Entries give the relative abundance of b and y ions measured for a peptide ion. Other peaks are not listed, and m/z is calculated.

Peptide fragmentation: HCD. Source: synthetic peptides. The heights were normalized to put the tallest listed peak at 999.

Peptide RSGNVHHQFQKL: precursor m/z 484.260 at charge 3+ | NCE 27
260.197	215	y2
394.699	195	b7 2+
400.724	247	y6 2+
458.728	533	b8 2+
514.273	125	b5
532.263	335	b9 2+
596.292	999	b10 2+
651.332	452	b6
660.339	278	b11 2+

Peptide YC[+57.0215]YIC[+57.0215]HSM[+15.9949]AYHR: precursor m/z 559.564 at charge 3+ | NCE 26
175.119	29	y1
312.178	12	y2
324.101	213	b2
347.160	5	y5 2+
390.677	22	y6 2+
449.173	7	b6 2+
459.206	42	y7 2+
475.241	13	y3
487.165	26	b3
539.221	173	y8 2+
546.278	15	y4
595.763	203	y9 2+
600.249	7	b4
677.295	999	y10 2+
693.314	10	y5
751.786	5	b11 2+
757.310	396	y11 2+
780.346	28	y6
897.338	5	b6
917.405	24	y7
1077.435	19	y8

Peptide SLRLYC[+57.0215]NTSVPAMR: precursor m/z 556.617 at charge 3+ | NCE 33
175.119	394	y1
201.123	248	b2
237.628	322	y4 2+
357.224	52	b3
377.197	77	y3
397.205	131	b6 2+
474.249	999	y4
573.318	203	y5
633.372	196	b5
646.327	56	b11 2+
660.350	383	y6
734.363	85	y12 2+
761.397	79	y7
793.403	117	b6
875.440	66	y8
907.445	107	b7

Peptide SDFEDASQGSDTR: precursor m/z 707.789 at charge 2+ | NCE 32
175.119	112	y1
203.066	247	b2
276.167	692	y2
350.135	271	b3
391.194	61	y3
478.226	80	y4
479.177	76	b4
535.247	612	y5
594.204	52	b5
663.306	380	y6
665.241	49	b6
750.338	826	y7
821.375	657	y8
936.402	999	y9
1065.444	442	y10
1212.513	54	y11

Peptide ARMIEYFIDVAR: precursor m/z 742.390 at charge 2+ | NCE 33
175.119	417	y1
228.146	137	b2
246.156	59	y2
345.224	999	y3
359.186	45	b3
442.237	18	y7 2+
456.226	35	b7 2+
460.251	68	y4
472.270	31	b4
512.768	16	b8 2+
563.301	12	y9 2+
570.281	35	b9 2+
573.336	81	y5
601.313	191	b5
706.871	26	y11 2+
720.404	127	y6
764.376	106	b6
883.467	321	y7
911.444	145	b7
1012.510	241	y8
1024.528	60	b8
1125.594	159	y9
1139.555	886	b9
1238.624	88	b10
1256.634	278	y10
1309.661	113	b11

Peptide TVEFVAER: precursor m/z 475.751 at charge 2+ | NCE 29
175.119	86	y1
201.123	307	b2
237.637	8	y4 2+
304.162	27	y2
330.166	63	b3
375.199	136	y3
474.267	133	y4
477.234	13	b4
621.336	310	y5
750.378	999	y6
849.446	21	y7